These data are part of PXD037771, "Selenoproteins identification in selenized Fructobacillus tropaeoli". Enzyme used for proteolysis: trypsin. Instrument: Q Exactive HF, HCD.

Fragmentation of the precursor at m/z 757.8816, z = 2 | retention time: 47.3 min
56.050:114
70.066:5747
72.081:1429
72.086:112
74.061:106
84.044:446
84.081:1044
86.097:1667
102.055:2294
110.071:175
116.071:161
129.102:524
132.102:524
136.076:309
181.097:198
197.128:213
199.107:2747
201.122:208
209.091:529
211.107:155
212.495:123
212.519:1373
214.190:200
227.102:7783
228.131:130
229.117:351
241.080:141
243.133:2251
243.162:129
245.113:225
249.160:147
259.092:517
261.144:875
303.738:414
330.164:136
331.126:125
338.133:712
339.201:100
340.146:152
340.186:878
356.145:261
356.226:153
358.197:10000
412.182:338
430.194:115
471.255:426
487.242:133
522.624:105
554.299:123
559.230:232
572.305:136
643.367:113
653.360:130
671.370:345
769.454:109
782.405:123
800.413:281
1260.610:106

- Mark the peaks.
  immonium P 70.066
immonium V 72.081
immonium T 74.061
immonium E-H2O 84.044
immonium K-NH3 84.081
immonium L/I 86.097
immonium E 102.055
y1 132.102
internal EP-CO 199.107
internal TV 201.122
internal EP-H2O 209.091
internal VE-H2O 211.107
a2 214.190
internal EP 227.102
internal VE 229.117
internal EE-H2O 241.080
y2-H2O 243.133
internal EE 259.092
y2 261.144
internal TVE 330.164
internal NDT 331.126
internal EEP-H2O 338.133
b3-NH3 339.201
y3-H2O 340.186
internal EEP 356.145
b3 356.226
y3 358.197
internal NDTV 430.194
b4 471.255
y4 487.242
b5 572.305
b6-H2O 653.360
b6 671.370
b7-H2O 782.405
b7 800.413

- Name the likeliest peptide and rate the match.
  KINDTVEVEEPEL
Estimated probability: 99%

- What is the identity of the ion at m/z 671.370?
  The ion b6 gives the peak at m/z 671.370; it corresponds to the first 6 residues (KINDTV), charge 1+.

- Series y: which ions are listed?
  y1, y2, y3 and y4.